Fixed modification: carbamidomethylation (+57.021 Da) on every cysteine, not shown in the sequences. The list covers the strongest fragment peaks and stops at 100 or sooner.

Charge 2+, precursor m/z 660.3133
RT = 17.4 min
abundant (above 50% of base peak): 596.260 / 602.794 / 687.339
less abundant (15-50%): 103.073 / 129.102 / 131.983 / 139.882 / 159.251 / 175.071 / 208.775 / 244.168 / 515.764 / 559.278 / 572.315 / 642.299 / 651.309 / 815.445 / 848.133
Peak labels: 244.168 y(2) +PK, 572.315 y(5) +GDR, 687.339 y(6) +D, 815.445 y(7) +K, 515.764 y(10)^2 +GGT, 559.278 y(11)^2 +S, 602.794 y(12)^2 +S, 129.102 y(1)-18, 175.071 a(2), 651.309 prec-18^2
Shortlist:
* DSSGGTKDGDRPK (confident)
Modifications: none
Chemical formula: C51H86N18O23
Monoisotopic mass: 1318.6113 Da
Precursor mass error: +0.5 ppm
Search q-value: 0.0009
From protein: 5'-AMP-activated protein kinase subunit beta-1 (PRKAB1, Q9Y478)
Protein's organism: Homo sapiens

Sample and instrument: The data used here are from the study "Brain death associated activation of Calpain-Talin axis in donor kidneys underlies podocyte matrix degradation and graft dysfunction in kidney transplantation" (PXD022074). The origin of the sample is Homo sapiens. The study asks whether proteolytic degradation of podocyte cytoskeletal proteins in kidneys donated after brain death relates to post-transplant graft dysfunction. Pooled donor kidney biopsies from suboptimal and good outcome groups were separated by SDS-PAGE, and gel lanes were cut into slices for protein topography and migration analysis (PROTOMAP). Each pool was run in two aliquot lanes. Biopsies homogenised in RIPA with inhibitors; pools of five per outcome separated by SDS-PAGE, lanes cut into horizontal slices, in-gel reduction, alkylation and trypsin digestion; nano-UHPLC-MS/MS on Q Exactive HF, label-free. Sample conditions: run type: fraction series; material: kidney cortex biopsy, pooled; fraction: gel slice 16. Cleaved with trypsin. Spectrometer: Q Exactive HF.